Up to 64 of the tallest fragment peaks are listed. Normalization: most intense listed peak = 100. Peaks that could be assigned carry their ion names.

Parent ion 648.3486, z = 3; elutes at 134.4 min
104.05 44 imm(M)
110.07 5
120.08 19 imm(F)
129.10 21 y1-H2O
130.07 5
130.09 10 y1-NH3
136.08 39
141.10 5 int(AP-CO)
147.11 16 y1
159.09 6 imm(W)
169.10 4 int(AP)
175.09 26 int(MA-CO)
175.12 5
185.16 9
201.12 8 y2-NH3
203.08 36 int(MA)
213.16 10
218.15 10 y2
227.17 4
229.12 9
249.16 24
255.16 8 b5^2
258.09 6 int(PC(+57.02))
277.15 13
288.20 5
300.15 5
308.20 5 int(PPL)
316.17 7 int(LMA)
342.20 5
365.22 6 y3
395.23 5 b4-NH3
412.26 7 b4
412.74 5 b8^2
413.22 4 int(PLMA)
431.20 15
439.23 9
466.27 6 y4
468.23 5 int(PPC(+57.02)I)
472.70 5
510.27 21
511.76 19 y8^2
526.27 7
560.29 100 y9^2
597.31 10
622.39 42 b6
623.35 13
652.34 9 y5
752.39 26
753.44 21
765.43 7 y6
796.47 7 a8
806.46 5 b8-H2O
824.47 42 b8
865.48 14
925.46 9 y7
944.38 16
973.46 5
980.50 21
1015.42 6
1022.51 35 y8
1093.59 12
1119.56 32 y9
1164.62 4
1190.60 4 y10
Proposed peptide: KVSPPLMAPPC(+57.02)IWTFAK - 99%
Modifications: carbamidomethylation on C11; Molecular formula: C92H143N21O21S2; Intensity explained: 63%; Bonds covered: 13 of 16; Observed mass: 1942.024 Da; Order not shown by the fragments: K1-P4

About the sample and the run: The sample material stems from Homo sapiens. Proteolysis: trypsin. Peptides were fragmented with HCD.